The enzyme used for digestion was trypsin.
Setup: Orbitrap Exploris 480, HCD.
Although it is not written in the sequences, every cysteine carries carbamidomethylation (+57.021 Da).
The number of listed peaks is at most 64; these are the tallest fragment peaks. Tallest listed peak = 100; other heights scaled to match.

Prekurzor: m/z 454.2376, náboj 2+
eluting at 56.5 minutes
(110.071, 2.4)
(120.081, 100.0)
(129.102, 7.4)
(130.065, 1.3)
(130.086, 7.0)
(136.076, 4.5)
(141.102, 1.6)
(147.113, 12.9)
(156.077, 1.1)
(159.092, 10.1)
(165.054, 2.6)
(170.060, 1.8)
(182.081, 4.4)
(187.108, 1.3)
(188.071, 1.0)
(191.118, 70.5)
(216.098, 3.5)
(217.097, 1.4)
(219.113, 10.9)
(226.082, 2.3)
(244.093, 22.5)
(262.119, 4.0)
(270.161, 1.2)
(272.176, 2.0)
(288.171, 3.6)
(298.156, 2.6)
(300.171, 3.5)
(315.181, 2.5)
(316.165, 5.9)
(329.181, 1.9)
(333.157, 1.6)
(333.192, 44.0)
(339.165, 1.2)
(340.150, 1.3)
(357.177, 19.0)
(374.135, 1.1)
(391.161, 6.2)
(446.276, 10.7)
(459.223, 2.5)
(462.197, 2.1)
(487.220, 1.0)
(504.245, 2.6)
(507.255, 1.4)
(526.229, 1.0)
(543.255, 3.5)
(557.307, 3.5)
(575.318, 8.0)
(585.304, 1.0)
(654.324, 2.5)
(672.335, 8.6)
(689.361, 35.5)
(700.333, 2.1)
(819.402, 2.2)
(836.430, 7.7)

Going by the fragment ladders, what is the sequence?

Given a precursor m/z of 454.2376 and a charge of 2+, the neutral mass equals 906.461 Da.

y series (read from the C-terminus; start 19.018, water plus a proton):
y1 147.113: +128.095 = K
y2 333.192: +186.079 = W
y3 446.276: +113.084 = L/I
y4 575.318: +129.042 = E
y5 689.361: +114.043 = N
y6 836.430: +147.069 = F
End of the y ladder to MH+: 71.04 = A

b series, N-terminal residue first, counted from a proton (1.007):
b2 219.113: +218.106 = maybe A + F; order not shown
b3 333.157: +114.044 = N
b4 462.197: +129.040 = E
The last b ion falls 427.26 short of MH+ minus water, which corresponds to residues not identified by this step

The matched peptide reads AFNEIWK and has a calculated mass of 906.460 Da. Note that the steps do not separate L from I.

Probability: 99%
Marked peaks:
* 120.081 = imm F
* 129.102 = y1-H2O
* 130.086 = y1-NH3
* 147.113 = y1
* 159.092 = imm W
* 191.118 = a2
* 216.098 = int NE-CO
* 219.113 = b2
* 226.082 = int NE-H2O
* 244.093 = int NE
* 262.119 = int FN
* 272.176 = int IW-CO
* 300.171 = int IW
* 315.181 = y2-H2O
* 316.165 = y2-NH3
* 333.157 = b3
* 333.192 = y2
* 339.165 = int NEI-H2O
* 357.177 = int NEI
* 391.161 = int FNE
* 446.276 = y3
* 462.197 = b4
* 504.245 = int FNEI
* 543.255 = int NEIW
* 557.307 = y4-H2O
* 575.318 = y4
* 672.335 = y5-NH3
* 689.361 = y5
* 819.402 = y6-NH3
* 836.430 = y6